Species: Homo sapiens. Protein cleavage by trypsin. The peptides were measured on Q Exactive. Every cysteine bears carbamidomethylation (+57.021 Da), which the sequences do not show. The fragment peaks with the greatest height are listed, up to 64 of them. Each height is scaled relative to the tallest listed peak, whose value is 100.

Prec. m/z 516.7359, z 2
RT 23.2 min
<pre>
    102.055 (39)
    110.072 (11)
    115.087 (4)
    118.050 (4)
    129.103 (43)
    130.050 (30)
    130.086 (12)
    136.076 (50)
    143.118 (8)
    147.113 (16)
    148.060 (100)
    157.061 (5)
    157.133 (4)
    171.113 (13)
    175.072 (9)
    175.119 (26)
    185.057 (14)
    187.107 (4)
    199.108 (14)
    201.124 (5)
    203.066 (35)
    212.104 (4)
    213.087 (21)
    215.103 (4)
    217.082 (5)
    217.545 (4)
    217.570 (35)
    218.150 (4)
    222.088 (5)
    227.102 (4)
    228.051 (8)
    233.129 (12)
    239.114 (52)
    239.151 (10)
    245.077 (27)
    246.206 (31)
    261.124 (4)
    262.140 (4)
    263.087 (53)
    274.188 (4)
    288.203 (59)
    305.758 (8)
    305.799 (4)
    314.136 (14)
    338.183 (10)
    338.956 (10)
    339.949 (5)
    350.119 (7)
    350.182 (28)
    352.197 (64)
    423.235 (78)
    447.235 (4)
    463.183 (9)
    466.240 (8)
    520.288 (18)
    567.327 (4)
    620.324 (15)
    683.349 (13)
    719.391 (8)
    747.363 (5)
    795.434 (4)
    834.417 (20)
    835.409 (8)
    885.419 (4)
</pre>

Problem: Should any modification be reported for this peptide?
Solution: No reportable modification.

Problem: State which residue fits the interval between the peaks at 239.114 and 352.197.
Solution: The gap is 113.083, which matches leucine or isoleucine (L/I), residue mass 113.084.

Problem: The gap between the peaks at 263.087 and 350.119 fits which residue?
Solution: Spacing 87.032 -> serine (S), residue mass 87.032.

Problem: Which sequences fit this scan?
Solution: THLAPYSDE - 99%

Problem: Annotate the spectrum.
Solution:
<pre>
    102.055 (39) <imm E>
    110.072 (11) <imm H>
    115.087 (4) <?>
    118.050 (4) <?>
    129.103 (43) <?>
    130.050 (30) <y1-H2O>
    130.086 (12) <?>
    136.076 (50) <imm Y>
    143.118 (8) <?>
    147.113 (16) <?>
    148.060 (100) <y1>
    157.061 (5) <?>
    157.133 (4) <?>
    171.113 (13) <?>
    175.072 (9) <int(SD-CO)>
    175.119 (26) <?>
    185.057 (14) <int(SD-H2O)>
    187.107 (4) <?>
    199.108 (14) <?>
    201.124 (5) <?>
    203.066 (35) <int(SD)>
    212.104 (4) <?>
    213.087 (21) <?>
    215.103 (4) <?>
    217.082 (5) <?>
    217.545 (4) <?>
    217.570 (35) <?>
    218.150 (4) <?>
    222.088 (5) <?>
    227.102 (4) <?>
    228.051 (8) <?>
    233.129 (12) <int(PY-CO)>
    239.114 (52) <b2>
    239.151 (10) <?>
    245.077 (27) <y2-H2O>
    246.206 (31) <?>
    261.124 (4) <int(PY)>
    262.140 (4) <?>
    263.087 (53) <y2>
    274.188 (4) <?>
    288.203 (59) <?>
    305.758 (8) <?>
    305.799 (4) <?>
    314.136 (14) <?>
    338.183 (10) <?>
    338.956 (10) <?>
    339.949 (5) <?>
    350.119 (7) <y3>
    350.182 (28) <?>
    352.197 (64) <b3>
    423.235 (78) <b4>
    447.235 (4) <?>
    463.183 (9) <int(PYSD)>
    466.240 (8) <?>
    520.288 (18) <b5>
    567.327 (4) <?>
    620.324 (15) <?>
    683.349 (13) <b6>
    719.391 (8) <?>
    747.363 (5) <?>
    795.434 (4) <?>
    834.417 (20) <?>
    835.409 (8) <?>
    885.419 (4) <?>
</pre>

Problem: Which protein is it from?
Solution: Apolipoprotein A-I (APOA1, P02647), residues 185 to 193.

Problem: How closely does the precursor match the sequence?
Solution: Error in ppm: +1.2 (calculated m/z 516.7353).

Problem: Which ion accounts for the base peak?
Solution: The peak at m/z 148.060 belongs to y1, i.e. the last residue (E), charge 1+.